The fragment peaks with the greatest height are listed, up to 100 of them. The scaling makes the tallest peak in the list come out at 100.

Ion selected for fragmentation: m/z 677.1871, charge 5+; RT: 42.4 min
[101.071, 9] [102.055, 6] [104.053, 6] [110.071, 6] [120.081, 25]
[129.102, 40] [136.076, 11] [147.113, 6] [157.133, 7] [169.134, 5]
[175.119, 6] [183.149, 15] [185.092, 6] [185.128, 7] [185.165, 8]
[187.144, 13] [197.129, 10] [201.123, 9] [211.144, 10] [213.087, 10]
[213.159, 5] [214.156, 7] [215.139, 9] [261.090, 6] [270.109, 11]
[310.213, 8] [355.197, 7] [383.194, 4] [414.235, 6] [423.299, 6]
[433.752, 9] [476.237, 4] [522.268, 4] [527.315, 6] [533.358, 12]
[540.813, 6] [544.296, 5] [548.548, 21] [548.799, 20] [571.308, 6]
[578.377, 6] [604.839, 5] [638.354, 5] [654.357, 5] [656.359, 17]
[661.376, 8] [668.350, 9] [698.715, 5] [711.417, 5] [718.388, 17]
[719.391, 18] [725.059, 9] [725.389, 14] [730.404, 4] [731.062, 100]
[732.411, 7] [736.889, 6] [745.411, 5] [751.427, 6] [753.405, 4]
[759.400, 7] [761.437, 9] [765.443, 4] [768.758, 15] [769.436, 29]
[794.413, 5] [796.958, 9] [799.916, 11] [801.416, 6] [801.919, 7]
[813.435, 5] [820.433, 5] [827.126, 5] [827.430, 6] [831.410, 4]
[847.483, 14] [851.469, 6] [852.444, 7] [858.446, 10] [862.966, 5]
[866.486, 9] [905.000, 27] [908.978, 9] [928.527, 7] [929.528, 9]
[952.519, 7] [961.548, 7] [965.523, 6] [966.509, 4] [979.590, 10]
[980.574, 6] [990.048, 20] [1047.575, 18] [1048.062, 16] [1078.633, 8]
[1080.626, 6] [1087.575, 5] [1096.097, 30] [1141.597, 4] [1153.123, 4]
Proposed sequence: TLQALELPLVLPDGIDTATVLQKTASDKKFR
Assignment confidence: 99%
Lower-ranked matches: n/a
Modifications: none; Molecular formula: C152H257N39O47; Mass error: +2.1 ppm; Explained intensity: 58%; Bond coverage: 23 of 30; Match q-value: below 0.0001; Protein: 3-dehydroquinate synthase (aroB, B2URF8); Location: 302-332; Species: Akkermansia muciniphila
Peak labels: y20^3+ at 731.062; y20^2+ at 1096.097; b7 at 769.436; y16^2+ at 905.000; immonium F at 120.081; y18^2+ at 990.048; y19^2+ at 1047.575; b6 at 656.359; y21^3+ at 768.758; int. LP-28 at 183.149; y15^2+ at 847.483; a2 at 187.144; int. PDG at 270.109; int. LP at 211.144; int. PD at 213.087; b2-18 at 197.129; b9 at 979.590; y14^2+ at 796.958; y13^2+ at 761.437; b8 at 866.486; immonium Q at 101.071; int. TV at 201.123; b2 at 215.139; y11^2+ at 661.376; int. PLV at 310.213; b10 at 1078.633; int. LV-28 at 185.165; y8 at 952.519; int. AL-28 at 157.133; int. AL at 185.128; y17^2+ at 961.548; b7-18 at 751.427; y9 at 1080.626; int. PD-28 at 185.092; y1 at 175.119; b4 at 414.235; int. LPLV at 423.299; immonium E at 102.055; b5 at 527.315; y7 at 851.469; y4 at 578.377; y9^2+ at 540.813; int. LV at 213.159; b6-18 at 638.354; y19^3+ at 698.715; y20-17^2+ at 1087.575; y10^2+ at 604.839; int. LPDG at 383.194

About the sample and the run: Source organism: Akkermansia muciniphila ATCC BAA-835. The protease used was trypsin. Spectra were recorded on Orbitrap Exploris 480 using HCD fragmentation.